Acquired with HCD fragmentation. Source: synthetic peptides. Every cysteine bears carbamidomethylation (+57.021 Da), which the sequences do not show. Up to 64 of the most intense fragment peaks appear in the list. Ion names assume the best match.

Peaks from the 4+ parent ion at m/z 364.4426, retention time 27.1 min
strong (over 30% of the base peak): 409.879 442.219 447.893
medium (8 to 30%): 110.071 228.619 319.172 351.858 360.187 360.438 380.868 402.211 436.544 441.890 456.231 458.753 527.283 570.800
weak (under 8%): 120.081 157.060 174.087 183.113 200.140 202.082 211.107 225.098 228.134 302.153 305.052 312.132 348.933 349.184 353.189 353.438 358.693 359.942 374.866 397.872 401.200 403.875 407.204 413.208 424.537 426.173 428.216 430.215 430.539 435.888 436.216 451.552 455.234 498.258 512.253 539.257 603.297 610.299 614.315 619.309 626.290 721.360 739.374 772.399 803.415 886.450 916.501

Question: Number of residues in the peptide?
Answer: It contains 13 residues.

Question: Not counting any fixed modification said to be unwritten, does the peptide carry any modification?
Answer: No.

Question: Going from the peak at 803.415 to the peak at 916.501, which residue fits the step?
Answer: Measured gap 113.086 versus residue mass 113.084: a match to leucine or isoleucine (L/I).

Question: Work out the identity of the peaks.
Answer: y3 at 319.172 | y4 at 456.231 | y4^2 at 228.619 | y5 at 603.297 | y5^2 at 302.153 | y6^2 at 358.693 | y7 at 803.415 | y7^2 at 402.211 | y8 at 916.501 | y8^2 at 458.753 | y9^2 at 527.283 | y9^3 at 351.858 | y10^2 at 570.800 | y10^3 at 380.868 | y11^2 at 614.315 | y11^3 at 409.879 | y12^3 at 447.893 | b2 at 228.134 | b5 at 539.257 | b7 at 739.374 | b2-NH3 at 211.107 | b7-H2O at 721.360 | a2 at 200.140 | p-H2O^4 at 359.942 | p-NH3^4 at 360.187 | internal NS-CO at 174.087 | internal NS at 202.082 | internal SH at 225.098 | internal SSH at 312.132 | internal NSSH at 426.173 | H immonium at 110.071 | F immonium at 120.081 | p-NH3^4 M+1 at 360.438

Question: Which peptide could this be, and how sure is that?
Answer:
1. LNSSHLSLFHGSR 0.99

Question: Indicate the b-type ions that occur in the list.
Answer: b2, b5 and b7.